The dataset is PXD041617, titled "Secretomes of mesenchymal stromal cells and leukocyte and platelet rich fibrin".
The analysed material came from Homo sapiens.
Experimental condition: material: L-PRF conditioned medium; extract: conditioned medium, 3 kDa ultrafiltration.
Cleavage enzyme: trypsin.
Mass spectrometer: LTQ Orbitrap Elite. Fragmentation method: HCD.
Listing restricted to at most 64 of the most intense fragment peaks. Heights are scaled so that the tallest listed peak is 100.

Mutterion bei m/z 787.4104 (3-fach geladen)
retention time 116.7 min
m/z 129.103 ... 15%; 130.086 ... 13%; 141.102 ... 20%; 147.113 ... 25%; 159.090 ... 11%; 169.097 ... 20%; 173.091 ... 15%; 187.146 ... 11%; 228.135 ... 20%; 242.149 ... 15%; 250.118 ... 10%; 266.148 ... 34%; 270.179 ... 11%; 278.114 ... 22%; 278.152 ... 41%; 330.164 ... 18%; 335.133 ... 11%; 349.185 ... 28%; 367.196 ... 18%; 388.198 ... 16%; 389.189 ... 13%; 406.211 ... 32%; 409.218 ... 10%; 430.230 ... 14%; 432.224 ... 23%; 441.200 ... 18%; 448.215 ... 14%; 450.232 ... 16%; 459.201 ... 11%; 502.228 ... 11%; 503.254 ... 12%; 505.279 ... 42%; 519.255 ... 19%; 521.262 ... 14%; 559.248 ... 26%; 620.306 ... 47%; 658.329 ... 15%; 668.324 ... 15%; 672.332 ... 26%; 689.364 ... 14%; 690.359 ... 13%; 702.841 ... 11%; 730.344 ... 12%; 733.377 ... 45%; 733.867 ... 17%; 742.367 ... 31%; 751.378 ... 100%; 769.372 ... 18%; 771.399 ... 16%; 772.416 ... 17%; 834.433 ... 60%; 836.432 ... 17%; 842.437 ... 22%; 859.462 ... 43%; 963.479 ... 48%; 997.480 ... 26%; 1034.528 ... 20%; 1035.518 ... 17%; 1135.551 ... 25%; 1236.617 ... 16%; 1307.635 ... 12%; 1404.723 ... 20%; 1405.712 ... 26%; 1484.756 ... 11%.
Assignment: AGINYGLVAPPATTAETLDVQMK
Probability correct: 99%
Modified residues: none
Elemental formula: C104H170N26O34S
Precursor mass error: +0.0 ppm
Matched intensity: 71%
Bond coverage: 17 of 22
Protein: Bactericidal permeability-increasing protein (BPI, P17213)
Position in protein: 234-256
Organism: Homo sapiens
Measured neutral mass: 2359.209 Da
Termini: one end was not made by the enzyme
Residues the ladder does not order: A1-I3, N4-Y5, G6-L7, V8-A9
Annotated peaks:
ion	m/z
y1+	147.113
y2+	278.152
y3+	406.211
y4+	505.279
y5+	620.306
y6++	367.196
y7+	834.433
y8+	963.479
y9+	1034.528
y10+	1135.551
y11+	1236.617
y12+	1307.635
y13+	1404.723
y14++	751.378
y16++	836.432
b3+	242.149
b5+	519.255
b7+	689.364
b9+	859.462
y1-H2O+	129.103
y1-NH3+	130.086
y3-H2O+	388.198
y3-NH3+	389.189
y14-H2O++	742.367
b5-NH3+	502.228
b6-NH3+	559.248
b7-NH3+	672.332
b8-NH3+	771.399
b9-NH3+	842.437
int AP-CO	141.102
int AP	169.097
int AT	173.091
int IN	228.135
int NY-CO	250.118
int APP	266.148
int GLV	270.179
int NY	278.114
int TLD	330.164
int NYG	335.133
int GINY	448.215